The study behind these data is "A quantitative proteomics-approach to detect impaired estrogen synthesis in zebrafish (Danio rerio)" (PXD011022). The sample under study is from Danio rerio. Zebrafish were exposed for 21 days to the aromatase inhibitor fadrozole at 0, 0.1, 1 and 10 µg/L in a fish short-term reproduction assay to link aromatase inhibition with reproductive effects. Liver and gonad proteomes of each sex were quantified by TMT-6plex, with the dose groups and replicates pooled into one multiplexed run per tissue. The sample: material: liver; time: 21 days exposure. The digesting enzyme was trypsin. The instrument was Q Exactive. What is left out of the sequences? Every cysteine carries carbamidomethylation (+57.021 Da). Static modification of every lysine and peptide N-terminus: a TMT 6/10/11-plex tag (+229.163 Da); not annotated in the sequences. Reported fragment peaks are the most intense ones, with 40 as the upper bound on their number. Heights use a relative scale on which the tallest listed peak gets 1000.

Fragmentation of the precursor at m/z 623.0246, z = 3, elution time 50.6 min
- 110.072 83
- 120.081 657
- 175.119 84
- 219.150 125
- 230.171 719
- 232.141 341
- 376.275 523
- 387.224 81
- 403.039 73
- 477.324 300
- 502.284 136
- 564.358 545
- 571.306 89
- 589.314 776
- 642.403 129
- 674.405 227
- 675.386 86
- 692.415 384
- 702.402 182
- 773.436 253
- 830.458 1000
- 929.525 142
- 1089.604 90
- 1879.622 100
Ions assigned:
imm(F)	120.081
cleaved tag	230.171
y1+	376.275
y2+	477.324
b3+	502.284
y3+	564.358
b4-H2O+	571.306
b4+	589.314
y4-H2O+	674.405
y4-NH3+	675.386
y4+	692.415
b5+	702.402
b6+	773.436
b7+	830.458
b8+	929.525
Suggested sequence: GTNSIAGVFVQSTK
Conf.: very strong, 99%
Theoretical neutral mass: 1866.0617 Da
Error: -5.2 ppm
Matched intensity: 84%
Residues whose order the peaks leave open: G1-N3, F9-V10